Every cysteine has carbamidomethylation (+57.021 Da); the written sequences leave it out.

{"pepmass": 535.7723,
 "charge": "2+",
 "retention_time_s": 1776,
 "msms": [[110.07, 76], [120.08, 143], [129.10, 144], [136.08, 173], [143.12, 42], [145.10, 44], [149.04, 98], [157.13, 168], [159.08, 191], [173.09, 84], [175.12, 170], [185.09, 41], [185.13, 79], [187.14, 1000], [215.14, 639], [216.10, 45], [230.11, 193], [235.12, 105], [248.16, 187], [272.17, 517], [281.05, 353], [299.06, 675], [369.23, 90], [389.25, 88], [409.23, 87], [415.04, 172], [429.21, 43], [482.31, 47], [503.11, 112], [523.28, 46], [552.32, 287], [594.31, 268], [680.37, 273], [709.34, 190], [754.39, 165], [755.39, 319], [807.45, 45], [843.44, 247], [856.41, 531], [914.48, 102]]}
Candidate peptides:
1) TLFDANHPR: 99%
Mods: none; Bonds covered: 7 of 8; Measured neutral mass: 1069.530 Da; Residues whose order the peaks leave open: T1-L2
Marked peaks: imm. H at 110.07, imm. F at 120.08, y1 at 175.12, a2 at 187.14, b2 at 215.14, internal-HP at 235.12, y2 at 272.17, y3 at 409.23, y4 at 523.28, y5 at 594.31, y6 at 709.34, y7 at 856.41

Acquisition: The analysed material came from Homo sapiens. Fragmentation was done with HCD.